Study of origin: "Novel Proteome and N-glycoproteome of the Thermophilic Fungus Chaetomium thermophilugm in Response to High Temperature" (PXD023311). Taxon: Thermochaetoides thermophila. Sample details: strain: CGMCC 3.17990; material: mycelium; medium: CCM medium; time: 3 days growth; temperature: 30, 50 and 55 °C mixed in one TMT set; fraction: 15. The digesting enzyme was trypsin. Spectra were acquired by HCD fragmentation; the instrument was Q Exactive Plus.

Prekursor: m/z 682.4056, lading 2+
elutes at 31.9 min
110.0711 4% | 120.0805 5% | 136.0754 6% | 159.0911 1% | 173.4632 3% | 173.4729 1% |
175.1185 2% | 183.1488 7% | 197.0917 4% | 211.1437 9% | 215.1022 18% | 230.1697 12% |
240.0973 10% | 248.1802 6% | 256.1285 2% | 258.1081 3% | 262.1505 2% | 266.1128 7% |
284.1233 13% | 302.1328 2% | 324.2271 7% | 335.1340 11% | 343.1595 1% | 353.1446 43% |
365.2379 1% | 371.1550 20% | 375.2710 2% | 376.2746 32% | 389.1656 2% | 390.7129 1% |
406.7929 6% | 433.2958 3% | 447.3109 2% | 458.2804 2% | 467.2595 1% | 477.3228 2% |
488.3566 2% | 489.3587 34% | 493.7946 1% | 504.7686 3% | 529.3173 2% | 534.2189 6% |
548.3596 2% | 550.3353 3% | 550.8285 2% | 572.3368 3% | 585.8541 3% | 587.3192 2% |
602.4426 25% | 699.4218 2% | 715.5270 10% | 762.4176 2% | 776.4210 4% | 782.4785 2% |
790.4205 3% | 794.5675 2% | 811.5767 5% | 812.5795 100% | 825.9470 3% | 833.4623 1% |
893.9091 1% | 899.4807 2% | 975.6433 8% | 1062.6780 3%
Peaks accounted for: y1 at 376.2746, y2 at 489.3587, y3 at 602.4426, y4 at 715.5270, y5 at 812.5795, y5²⁺ at 406.7929, y6 at 975.6433, y7 at 1062.6780, b2 at 215.1022, b3 at 302.1328, b4 at 389.1656, b2-H2O at 197.0917, b3-H2O at 284.1233, b4-H2O at 371.1550, b5-H2O at 534.2189, internal-PL-CO at 183.1488, internal-PL at 211.1437, internal-PLL at 324.2271, imm. Y at 136.0754, tag ion at 230.1697
Peptide candidates:
#1 (ac)-ATSSYPLLLK(tmt) [99%]
Calculated mass: 1362.7962 Da
Mass error: +0.4 ppm
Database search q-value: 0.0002
Neutral mass: 1362.797 Da
Stretches of unproven order: A1-T2